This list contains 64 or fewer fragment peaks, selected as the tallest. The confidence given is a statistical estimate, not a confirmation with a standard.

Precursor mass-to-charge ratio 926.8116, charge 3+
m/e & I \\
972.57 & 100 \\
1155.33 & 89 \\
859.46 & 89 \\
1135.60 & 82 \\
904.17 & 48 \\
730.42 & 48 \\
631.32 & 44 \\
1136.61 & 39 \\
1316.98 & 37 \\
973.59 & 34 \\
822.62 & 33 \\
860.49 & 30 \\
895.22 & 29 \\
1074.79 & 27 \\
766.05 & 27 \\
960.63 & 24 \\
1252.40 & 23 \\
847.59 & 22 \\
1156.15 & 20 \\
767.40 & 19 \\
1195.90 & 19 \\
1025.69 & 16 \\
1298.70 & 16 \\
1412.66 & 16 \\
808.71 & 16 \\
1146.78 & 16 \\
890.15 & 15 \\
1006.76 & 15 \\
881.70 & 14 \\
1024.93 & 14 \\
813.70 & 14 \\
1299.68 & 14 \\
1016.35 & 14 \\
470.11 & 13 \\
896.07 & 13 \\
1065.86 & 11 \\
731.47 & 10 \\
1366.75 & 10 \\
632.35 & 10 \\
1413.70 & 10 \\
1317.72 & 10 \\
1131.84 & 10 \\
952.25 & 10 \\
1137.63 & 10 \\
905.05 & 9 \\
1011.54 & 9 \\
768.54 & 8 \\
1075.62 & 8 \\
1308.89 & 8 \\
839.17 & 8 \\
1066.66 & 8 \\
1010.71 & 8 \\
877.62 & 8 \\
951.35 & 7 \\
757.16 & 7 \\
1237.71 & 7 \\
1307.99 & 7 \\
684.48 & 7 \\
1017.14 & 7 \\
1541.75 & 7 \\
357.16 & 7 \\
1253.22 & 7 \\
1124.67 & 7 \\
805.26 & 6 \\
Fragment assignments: 631.32 = y5; 730.42 = y6; 859.46 = y7; 972.57 = y8; 1135.60 = y9; 1298.70 = y10; 1412.66 = y11; 1541.75 = y12; 1006.76 = y16++; 1155.33 = y19++; 357.16 = b3; 767.40 = b7; 1010.71 = b9; 1124.67 = b10; 1237.71 = b11; 1366.75 = b12; 822.62 = b14++; 904.17 = b15++; 960.63 = b16++; 1024.93 = b17++; 1074.79 = b18++; 1131.84 = b19++; 1195.90 = b20++; 1252.40 = b21++; 1316.98 = b22++; 951.35 = b16-H2O++; 632.35 = y5 M+1; 731.47 = y6 M+1; 768.54 = b7 M+1; 860.49 = y7 M+1; 973.59 = y8 M+1; 1136.61 = y9 M+1; 1299.68 = y10 M+1; 1413.70 = y11 M+1
ID: LKN(deam)IPTVNENLENYYLEVNQLEK (prob. 80%); else LKNIPTVN(deam)ENLENYYLEVNQLEK (prob. 10%)
Protein's organism: Homo sapiens | Neutral mass: 2777.413 Da

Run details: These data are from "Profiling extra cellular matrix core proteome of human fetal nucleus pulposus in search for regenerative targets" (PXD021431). Sample species: Homo sapiens. The peptides result from digestion with trypsin. Recorded with CID fragmentation (instrument: LTQ Orbitrap Velos). Fragment tolerance: 0.5 m/z.